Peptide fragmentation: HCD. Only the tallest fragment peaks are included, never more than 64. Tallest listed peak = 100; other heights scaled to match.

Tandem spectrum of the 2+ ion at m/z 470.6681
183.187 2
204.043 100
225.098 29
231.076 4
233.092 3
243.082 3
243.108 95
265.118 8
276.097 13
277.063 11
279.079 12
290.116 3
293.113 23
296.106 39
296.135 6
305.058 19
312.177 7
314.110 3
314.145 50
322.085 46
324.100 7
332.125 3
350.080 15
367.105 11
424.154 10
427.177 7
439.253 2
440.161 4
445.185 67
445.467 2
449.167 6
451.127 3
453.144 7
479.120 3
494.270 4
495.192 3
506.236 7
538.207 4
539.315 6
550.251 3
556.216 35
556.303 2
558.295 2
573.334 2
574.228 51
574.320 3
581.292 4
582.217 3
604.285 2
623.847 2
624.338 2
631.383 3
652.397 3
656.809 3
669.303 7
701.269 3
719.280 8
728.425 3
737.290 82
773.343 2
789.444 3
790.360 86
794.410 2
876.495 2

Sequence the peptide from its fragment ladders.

The precursor appears at m/z 470.6681 with charge 2+; its neutral mass is 939.322 Da.

The y ions, taken from the C-terminus, build up from water plus a proton (19.018):
y2 243.108: +224.090 = a gap that may be H + S (this step gives no order)
y3 314.145: +71.037 = A
y4 445.185: +131.040 = M
y5 574.228: +129.043 = E
y6 737.290: +163.062 = Y
From the end of the y ladder to the whole peptide (MH+): 203.04 = C(+57.02) with the terminal +43.01

b series from the N-terminal end, starting value H+ (1.007):
b1 204.043: +203.036 = C(+57.02) with the terminal +43.01
b2 367.105: +163.062 = Y

Sequence with mass gaps: [+43.0058]-C[+57.0215]YEMA[gap 224.090].

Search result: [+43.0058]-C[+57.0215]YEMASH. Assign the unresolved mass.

SH weighs 224.091, for the gap of 224.090.
Calculated mass 939.321 Da; observed 939.322 Da.

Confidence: 99%
Annotation: 204.043 b1+; 225.098 y2-H2O+; 243.108 y2+; 265.118 internal YE-CO; 290.116 internal MAS; 293.113 internal YE; 296.135 y3-H2O+; 314.145 y3+; 332.125 internal EMA; 367.105 b2+; 424.154 internal YEM; 427.177 y4-H2O+; 445.185 y4+; 495.192 internal YEMA; 556.216 y5-H2O+; 574.228 y5+; 719.280 y6-H2O+; 737.290 y6+